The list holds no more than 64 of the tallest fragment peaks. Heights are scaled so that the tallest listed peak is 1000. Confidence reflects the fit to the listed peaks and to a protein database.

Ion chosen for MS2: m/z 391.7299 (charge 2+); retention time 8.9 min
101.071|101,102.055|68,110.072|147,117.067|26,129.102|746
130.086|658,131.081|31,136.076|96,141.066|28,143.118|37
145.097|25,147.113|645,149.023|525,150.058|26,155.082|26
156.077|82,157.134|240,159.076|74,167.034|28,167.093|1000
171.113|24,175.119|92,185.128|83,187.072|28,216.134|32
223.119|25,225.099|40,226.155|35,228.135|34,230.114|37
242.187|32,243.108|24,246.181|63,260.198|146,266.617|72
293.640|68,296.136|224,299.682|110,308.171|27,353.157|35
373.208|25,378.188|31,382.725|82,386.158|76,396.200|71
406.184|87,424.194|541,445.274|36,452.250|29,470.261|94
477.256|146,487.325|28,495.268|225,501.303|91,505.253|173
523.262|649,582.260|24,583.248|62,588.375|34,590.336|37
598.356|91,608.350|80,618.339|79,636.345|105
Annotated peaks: 110.07 (H immonium), 129.10 (y1-18), 130.09 (y1-17), 131.08 (int. TG-28), 141.07 (int. TG-18), 143.12 (int. AV-28), 147.11 (y1), 159.08 (int. TG), 167.09 (a1), 171.11 (int. AV), 228.14 (int. GAV), 230.11 (int. TGA), 242.19 (y2-18), 260.20 (y2), 296.14 (b2), 353.16 (b3), 382.73 (parent-18^2), 396.20 (a4), 406.18 (b4-18), 424.19 (b4), 487.33 (y5), 495.27 (a5), 505.25 (b5-18), 523.26 (b5), 588.38 (y6), 608.35 (a6), 618.34 (b6-18), 636.35 (b6)
Suggested sequence: H(cam)TGAVLK (prob. 0.50); (cam)-HTGAVLK (prob. 0.40)
These differ only in where the modification sits.
Organism: Mus musculus
Precursor neutral mass: 781.445 Da

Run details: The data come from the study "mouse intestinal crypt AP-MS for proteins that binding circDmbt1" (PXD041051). The sample comes from Mus musculus. Sample details: material: intestinal crypt protein extract; treatment: circDmbt1 RNA probe pull-down; extract: biotin RNA probe pull-down eluate. The peptides result from digestion with trypsin. Spectra were acquired by HCD fragmentation; the instrument was Q Exactive.